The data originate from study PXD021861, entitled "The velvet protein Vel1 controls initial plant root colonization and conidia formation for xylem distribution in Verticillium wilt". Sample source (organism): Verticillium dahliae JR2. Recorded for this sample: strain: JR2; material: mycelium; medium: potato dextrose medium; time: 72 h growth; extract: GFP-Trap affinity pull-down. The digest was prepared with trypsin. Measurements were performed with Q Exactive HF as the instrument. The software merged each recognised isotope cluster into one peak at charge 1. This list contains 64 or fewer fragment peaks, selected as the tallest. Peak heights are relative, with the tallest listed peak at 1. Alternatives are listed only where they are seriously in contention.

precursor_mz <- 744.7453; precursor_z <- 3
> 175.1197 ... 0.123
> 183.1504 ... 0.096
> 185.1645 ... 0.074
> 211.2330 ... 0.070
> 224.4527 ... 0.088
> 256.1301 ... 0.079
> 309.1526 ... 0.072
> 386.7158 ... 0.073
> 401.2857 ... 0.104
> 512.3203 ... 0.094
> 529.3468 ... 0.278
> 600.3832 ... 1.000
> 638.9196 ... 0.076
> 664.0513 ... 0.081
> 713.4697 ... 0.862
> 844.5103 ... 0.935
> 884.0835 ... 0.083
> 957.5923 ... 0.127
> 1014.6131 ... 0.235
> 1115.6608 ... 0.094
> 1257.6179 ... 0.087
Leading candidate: LGSSVLMFGAGPTGLMLAQLLR
Match probability: 90%
Mods: none
Calculated monoisotopic mass: 2231.2170 Da
Explained intensity: 83%
Bonds covered: 9 of 21
From protein: Enoyl reductase (ER) domain-containing protein (BJF96_g212, A0A2J8F1L9)
Organism: Verticillium dahliae
Fragment ions: y1 = 175.12 | GPT internal = 256.13 | y3 = 401.29 | y4-NH3 = 512.32 | y4 = 529.35 | y5 = 600.38 | y6 = 713.47 | y7 = 844.51 | y8 = 957.59 | y9 = 1014.61 | y10 = 1115.66